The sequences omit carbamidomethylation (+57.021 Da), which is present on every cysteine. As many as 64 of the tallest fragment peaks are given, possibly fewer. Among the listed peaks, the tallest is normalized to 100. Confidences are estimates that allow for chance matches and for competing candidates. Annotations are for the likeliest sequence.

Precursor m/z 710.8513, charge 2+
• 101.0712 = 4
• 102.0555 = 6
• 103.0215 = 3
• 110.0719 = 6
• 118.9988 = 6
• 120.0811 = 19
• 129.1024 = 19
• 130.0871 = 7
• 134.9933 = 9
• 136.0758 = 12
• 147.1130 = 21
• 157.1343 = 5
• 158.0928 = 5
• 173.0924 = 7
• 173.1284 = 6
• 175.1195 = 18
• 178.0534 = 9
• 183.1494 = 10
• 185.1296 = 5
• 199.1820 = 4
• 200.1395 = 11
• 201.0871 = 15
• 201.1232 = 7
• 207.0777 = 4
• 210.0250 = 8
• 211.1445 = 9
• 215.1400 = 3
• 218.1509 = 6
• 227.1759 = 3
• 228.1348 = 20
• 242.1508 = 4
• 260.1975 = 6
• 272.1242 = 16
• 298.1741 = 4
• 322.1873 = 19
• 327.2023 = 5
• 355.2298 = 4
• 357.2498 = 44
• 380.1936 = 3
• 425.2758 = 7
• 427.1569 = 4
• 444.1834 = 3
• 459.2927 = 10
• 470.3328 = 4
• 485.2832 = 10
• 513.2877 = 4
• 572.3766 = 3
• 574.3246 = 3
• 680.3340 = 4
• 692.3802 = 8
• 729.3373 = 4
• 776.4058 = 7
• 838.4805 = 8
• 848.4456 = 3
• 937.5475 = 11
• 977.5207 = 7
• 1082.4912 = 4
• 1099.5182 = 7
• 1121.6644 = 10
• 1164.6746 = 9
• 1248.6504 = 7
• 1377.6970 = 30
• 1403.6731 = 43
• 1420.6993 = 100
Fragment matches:
* 101.0712 = immonium Q
* 102.0555 = immonium E
* 120.0811 = immonium F
* 158.0928 = y_1-NH3
* 175.1195 = y_1
* 322.1873 = y_2
* 427.1569 = b_3-NH3
* 444.1834 = b_3
* 692.3802 = y_5
* 729.3373 = b_5
* 977.5207 = y_7
* 1082.4912 = b_8-NH3
* 1099.5182 = b_8
* 1248.6504 = y_9
* 1420.6993 = prec
Best candidate: [+43.0058]-ERDWVLQEFR
Certainty: possible
Other possibilities: n/a
Neutral mass: 1419.688 Da

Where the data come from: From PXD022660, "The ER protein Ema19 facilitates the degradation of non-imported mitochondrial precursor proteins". Organisms in this study: Chlamydomonas reinhardtii and Saccharomyces cerevisiae. Sample conditions: material: cell lysate; medium: full medium with 2% glucose; extract: GFP-Trap co-immunoprecipitation, on-bead tryptic digest. Peptides were generated by digestion with trypsin. Instrument: Q Exactive HF. Processing: isotope clusters collapsed and converted to charge 1; other peaks left as measured.